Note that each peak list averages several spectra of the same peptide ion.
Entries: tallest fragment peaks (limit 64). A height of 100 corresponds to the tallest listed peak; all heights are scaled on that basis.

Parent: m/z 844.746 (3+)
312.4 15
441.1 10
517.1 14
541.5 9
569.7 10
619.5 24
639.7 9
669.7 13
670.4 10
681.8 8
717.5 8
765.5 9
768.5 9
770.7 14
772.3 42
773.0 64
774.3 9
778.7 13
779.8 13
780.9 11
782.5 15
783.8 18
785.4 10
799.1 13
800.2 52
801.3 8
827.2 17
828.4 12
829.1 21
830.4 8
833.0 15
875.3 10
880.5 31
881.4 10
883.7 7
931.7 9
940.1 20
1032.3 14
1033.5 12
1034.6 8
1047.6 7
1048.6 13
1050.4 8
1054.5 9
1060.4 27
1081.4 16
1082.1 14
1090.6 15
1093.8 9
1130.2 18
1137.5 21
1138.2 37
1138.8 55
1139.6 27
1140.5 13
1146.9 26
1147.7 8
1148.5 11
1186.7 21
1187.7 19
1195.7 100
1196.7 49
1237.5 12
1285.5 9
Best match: (+28.03)-ILSGQAAIGSETVQ(+0.98)TS(+79.97)PIENDHK(+28.03), 85% or (+28.03)-ILSGQAAIGSETVQ(+0.98)T(+79.97)SPIENDHK(+28.03), 5%
The doubt is over which residue is modified.
Matched intensity: 14%; Cleavages seen: 6 of 22; Source protein: RNA-binding motif protein 25 (RBM25, Q8VY15); Protein positions: 582-604; Species: Arabidopsis thaliana
Ions assigned for the first candidate:
y2	312.4
y4	541.5
y7	880.5
y8	1047.6
y9	1148.5
b8	782.5
y21-H3PO4^2+	1090.6
b13-H2O^2+	619.5
b7 or y18^3+	669.7
b16^2+ or y15-H3PO4^2+	827.2
y7 M+1	881.4

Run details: Sample: Arabidopsis thaliana. MS2 fragmentation method: CID. Expect fragment mass errors of up to 0.5 m/z.